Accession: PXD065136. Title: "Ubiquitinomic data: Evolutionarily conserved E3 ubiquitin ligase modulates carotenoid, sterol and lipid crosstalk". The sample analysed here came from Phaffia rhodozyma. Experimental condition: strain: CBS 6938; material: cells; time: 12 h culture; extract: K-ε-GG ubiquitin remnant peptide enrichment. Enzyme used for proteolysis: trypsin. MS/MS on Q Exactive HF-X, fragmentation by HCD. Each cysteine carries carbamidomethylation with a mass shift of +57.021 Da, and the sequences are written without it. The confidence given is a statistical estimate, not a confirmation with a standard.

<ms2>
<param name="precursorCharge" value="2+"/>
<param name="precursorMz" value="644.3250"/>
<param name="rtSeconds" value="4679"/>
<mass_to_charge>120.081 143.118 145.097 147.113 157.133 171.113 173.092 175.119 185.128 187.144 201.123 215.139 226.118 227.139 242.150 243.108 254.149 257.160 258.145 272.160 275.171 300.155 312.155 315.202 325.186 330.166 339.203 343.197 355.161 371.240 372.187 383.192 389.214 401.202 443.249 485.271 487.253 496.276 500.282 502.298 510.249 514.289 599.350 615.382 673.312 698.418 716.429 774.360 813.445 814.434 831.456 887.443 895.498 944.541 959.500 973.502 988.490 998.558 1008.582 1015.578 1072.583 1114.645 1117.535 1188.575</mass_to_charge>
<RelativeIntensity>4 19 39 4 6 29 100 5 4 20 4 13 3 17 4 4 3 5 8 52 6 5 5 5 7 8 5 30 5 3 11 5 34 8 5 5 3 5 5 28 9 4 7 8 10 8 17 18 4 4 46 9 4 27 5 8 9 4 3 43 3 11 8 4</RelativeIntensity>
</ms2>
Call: VAETLTYGFMR, probability 0.99
PTMs: none
Monoisotopic mass: 1286.6329 Da
Precursor mass error: +2.0 ppm
Share of listed intensity explained: 25%
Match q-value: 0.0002
Source protein: UDP-glucuronate decarboxylase (A0A0F7SHV6)
Residues: 237-247
Precursor neutral mass: 1286.635 Da
Order taken from the database: G8-M10
Ions assigned: immonium F = 120.08, a2+ = 143.12, b2+ = 171.11, y1+ = 175.12, a3+ = 272.16, b3+ = 300.16, b4-H2O+ = 383.19, b4+ = 401.20, b5-H2O+ = 496.28, y4+ = 510.25, b5+ = 514.29, y5+ = 673.31, y6+ = 774.36, y7+ = 887.44, y8+ = 988.49, y9+ = 1117.54, y10+ = 1188.58